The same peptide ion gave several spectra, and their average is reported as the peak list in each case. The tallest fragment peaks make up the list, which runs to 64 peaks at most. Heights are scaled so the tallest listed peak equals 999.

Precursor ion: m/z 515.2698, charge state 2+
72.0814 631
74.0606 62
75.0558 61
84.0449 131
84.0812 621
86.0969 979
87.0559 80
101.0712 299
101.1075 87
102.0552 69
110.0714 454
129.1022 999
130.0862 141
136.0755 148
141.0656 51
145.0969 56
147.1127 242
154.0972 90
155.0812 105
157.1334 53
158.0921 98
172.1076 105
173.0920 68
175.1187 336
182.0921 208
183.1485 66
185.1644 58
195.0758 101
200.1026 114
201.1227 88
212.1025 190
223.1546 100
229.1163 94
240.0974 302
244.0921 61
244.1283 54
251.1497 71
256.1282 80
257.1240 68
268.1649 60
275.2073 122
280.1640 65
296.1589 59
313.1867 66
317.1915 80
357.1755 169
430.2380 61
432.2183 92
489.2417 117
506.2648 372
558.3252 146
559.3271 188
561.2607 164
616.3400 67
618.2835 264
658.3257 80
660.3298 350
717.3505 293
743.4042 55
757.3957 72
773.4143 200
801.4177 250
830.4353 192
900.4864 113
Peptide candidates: {"QAIVEQE(+57.02)R": "low, 50%", "QAIVE(+57.02)QER": "low, 45%"}
These differ only in where the modification sits.
Taxon: Escherichia coli
Labelled peaks (top candidate): 175.1187 y1, 489.2417 y3, 618.2835 y4, 717.3505 y5, 830.4353 y6, 200.1026 b2, 313.1867 b3, 158.0921 y1-NH3, 182.0921 b2-H2O, 296.1589 b3-NH3, 101.0712 a1, 172.1076 a2, 506.2648 p-H2O^2+, 357.1755 internal VEQ, 72.0814 immonium V, 84.0449 immonium E-H2O, 86.0969 immonium L/I, 102.0552 immonium E

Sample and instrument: Source species: Escherichia coli. Fragmentation type: HCD.